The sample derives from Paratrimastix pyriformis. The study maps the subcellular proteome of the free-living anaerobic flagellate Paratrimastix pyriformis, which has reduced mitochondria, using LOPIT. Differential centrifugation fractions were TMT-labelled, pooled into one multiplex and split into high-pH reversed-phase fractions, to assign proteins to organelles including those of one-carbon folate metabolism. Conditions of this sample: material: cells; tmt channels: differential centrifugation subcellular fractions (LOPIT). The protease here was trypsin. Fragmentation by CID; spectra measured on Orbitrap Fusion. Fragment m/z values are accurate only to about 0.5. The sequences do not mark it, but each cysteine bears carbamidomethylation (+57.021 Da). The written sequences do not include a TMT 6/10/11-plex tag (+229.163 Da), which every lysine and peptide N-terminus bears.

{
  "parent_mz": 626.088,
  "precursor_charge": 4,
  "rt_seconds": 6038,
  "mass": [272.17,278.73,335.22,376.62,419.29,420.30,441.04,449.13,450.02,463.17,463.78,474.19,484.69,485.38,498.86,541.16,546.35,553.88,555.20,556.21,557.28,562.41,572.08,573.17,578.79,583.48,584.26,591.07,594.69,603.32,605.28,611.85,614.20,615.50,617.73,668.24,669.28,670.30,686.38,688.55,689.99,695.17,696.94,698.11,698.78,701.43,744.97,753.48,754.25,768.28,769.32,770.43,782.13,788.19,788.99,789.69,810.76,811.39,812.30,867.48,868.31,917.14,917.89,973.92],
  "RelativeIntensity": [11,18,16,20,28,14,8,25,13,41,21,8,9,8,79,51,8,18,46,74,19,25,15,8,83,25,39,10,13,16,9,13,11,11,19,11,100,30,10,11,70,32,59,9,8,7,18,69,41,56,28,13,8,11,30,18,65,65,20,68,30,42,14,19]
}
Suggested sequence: MIEQGHALGPDQNLVIHFPR (99%)
Bond coverage: 15 of 19
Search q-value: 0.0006
Neutral mass: 2500.323 Da
Termini: one end was not made by the enzyme
Order not fixed by the main ion series: M1-I2, P10-D11, Q12-N13, P19-R20
Explained peaks:
272.17 → y_2
278.73 → y_4²⁺
335.22 → y_5²⁺
419.29 → y_3
463.17 → b_6²⁺
474.19 → b_2
498.86 → b_7²⁺
555.20 → b_8²⁺
556.21 → y_4
557.28 → y_4 iso1
562.41 → y_9²⁺
572.08 → y_15³⁺
591.07 → y_16³⁺
603.32 → b_3
668.24 → y_11²⁺
669.28 → y_5
670.30 → y_5 iso1
689.99 → b_11²⁺
695.17 → b_17³⁺
696.94 → y_12²⁺
753.48 → y_13²⁺
768.28 → y_6
769.32 → y_6 iso1
788.19 → b_5
788.99 → y_14²⁺
810.76 → b_13²⁺
867.48 → b_14²⁺
917.14 → b_15²⁺
973.92 → b_16²⁺